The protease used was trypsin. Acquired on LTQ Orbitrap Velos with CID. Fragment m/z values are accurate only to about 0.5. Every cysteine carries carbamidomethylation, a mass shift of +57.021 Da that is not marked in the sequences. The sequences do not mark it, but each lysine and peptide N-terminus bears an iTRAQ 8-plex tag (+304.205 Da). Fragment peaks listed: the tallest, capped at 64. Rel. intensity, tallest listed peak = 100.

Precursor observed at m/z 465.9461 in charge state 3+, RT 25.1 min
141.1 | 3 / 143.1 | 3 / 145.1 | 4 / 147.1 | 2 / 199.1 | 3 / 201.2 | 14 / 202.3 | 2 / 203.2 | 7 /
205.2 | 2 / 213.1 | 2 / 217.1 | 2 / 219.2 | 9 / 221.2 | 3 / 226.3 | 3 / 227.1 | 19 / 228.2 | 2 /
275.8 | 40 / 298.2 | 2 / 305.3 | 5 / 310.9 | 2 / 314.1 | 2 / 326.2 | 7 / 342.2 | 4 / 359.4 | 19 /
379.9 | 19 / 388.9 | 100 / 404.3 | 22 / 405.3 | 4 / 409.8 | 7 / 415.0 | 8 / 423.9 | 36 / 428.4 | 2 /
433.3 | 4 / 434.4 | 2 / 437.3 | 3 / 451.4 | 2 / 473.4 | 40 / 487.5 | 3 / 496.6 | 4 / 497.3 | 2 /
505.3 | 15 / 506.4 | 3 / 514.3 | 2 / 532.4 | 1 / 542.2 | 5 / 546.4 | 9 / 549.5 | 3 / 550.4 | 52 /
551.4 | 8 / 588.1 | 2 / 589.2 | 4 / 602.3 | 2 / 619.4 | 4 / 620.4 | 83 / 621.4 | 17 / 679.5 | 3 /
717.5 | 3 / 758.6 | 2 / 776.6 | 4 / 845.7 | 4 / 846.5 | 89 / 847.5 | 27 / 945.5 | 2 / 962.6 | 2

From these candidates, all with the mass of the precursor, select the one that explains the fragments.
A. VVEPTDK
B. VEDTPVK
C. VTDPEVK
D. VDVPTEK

Answer: C
Matched b and y ions stand at 5 for A, 8 for B, 14 for C and 5 for D.

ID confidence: 99%
Ions assigned: y1++ (226.3); y2++ (275.8); b4++ (359.4); y4-H2O++ (379.9); y4++ (388.9); b1+ (404.3); b1+ isotope (405.3); b5++ (423.9); y1-H2O+ (433.3); y1+ (451.4); b6++ (473.4); b2+ (505.3); b2+ isotope (506.4); y2+ (550.4); y2+ isotope (551.4); b3-H2O+ (602.3); b3+ (620.4); b3+ isotope (621.4); y3+ (679.5); b4+ (717.5); y4+ (776.6); b5+ (846.5); b5+ isotope (847.5); b6+ (945.5)